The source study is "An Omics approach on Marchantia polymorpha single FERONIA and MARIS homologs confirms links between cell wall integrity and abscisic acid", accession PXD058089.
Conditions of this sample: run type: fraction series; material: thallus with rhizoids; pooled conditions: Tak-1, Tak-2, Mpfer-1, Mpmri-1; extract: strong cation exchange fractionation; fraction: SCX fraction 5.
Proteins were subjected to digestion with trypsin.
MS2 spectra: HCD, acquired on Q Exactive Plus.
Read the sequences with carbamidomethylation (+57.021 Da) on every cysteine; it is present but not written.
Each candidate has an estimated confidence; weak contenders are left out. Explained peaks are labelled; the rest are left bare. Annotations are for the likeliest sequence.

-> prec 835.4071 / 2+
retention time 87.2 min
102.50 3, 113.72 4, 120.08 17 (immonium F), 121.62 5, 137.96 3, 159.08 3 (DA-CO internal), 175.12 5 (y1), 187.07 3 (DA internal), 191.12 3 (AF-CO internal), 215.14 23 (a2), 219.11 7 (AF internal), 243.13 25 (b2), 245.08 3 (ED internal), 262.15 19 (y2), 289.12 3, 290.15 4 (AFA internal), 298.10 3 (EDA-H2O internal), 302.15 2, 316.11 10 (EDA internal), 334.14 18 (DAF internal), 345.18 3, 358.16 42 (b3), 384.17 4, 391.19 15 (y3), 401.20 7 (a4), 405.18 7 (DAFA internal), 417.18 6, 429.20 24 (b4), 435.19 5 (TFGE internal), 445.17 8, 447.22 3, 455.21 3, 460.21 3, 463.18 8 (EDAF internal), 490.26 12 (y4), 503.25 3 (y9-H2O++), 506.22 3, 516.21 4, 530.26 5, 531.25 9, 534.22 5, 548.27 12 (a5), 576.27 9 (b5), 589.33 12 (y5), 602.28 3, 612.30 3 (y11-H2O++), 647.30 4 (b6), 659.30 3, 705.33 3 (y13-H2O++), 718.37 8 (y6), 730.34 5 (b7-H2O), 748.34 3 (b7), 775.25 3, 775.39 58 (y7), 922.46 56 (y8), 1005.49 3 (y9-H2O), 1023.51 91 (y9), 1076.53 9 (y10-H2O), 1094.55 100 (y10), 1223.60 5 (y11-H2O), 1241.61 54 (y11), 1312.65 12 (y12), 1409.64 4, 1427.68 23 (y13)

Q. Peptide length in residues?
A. Residue count: 15.

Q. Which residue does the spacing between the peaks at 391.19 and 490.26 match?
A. The residue matching the gap of 99.07 is valine (V), residue mass 99.07.

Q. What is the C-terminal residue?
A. R (arginine).

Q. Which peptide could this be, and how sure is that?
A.
* LEDAFATFGEVVESR (almost certain)

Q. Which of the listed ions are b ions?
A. b2, b3, b4, b5, b6 and b7.

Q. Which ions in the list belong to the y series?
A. y1, y2, y3, y4, y5, y6, y7, y8, y9, y10, y11, y12 and y13.

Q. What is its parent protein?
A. RRM domain-containing protein (AXG93_2227s1080, A0A176W0Y2), residues 97 to 111 (other genes whose proteins hold it: 1).

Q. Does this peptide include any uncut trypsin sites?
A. The peptide contains none.